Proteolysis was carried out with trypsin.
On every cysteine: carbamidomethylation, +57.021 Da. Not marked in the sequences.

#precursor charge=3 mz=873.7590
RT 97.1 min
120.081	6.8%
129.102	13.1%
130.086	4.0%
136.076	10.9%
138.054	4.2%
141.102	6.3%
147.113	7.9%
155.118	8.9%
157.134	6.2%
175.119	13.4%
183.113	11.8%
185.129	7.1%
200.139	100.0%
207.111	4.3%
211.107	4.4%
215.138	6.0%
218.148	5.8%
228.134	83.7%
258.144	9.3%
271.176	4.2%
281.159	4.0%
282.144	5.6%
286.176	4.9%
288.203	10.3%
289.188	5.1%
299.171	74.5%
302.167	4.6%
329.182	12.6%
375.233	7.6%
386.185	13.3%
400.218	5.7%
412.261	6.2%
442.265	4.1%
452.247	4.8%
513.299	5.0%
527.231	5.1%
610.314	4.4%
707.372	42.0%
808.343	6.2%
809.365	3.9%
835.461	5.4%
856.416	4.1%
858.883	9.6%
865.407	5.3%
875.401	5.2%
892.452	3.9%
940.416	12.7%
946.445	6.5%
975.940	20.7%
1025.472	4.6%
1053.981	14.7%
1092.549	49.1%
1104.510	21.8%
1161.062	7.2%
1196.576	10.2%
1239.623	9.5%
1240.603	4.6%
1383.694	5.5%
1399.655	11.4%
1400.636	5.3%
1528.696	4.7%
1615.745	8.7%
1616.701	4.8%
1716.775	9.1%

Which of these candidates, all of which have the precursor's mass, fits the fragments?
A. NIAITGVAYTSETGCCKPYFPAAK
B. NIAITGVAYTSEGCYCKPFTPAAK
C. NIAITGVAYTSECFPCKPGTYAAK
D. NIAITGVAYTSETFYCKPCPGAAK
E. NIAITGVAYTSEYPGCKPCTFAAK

NIAITGVAYTSECFPCKPGTYAAK (C).

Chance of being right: 0.99
Fragment assignments: Imm-F at 120.08, y1-H2O at 129.10, y1-NH3 at 130.09, Imm-Y at 136.08, y1 at 147.11, internal-IA-CO at 157.13, internal-IA at 185.13, a2 at 200.14, b2-NH3 at 211.11, internal-IT at 215.14, y2 at 218.15, b2 at 228.13, internal-TGV at 258.14, a3 at 271.18, b3-H2O at 281.16, b3-NH3 at 282.14, internal-AIT at 286.18, y3 at 289.19, b3 at 299.17, internal-TGVA at 329.18, internal-PCK at 386.19, b4 at 412.26, y4 at 452.25, b5 at 513.30, y6 at 610.31, y7 at 707.37, y8 at 835.46, y15(2+) at 858.88, y16(2+) at 940.42, y17(2+) at 975.94, y18(2+) at 1025.47, y19(2+) at 1053.98, y10 at 1092.55, y20(2+) at 1104.51, y21(2+) at 1161.06, y22(2+) at 1196.58, y11 at 1239.62, y12 at 1399.66, y13 at 1528.70, y14 at 1615.75, y15 at 1716.78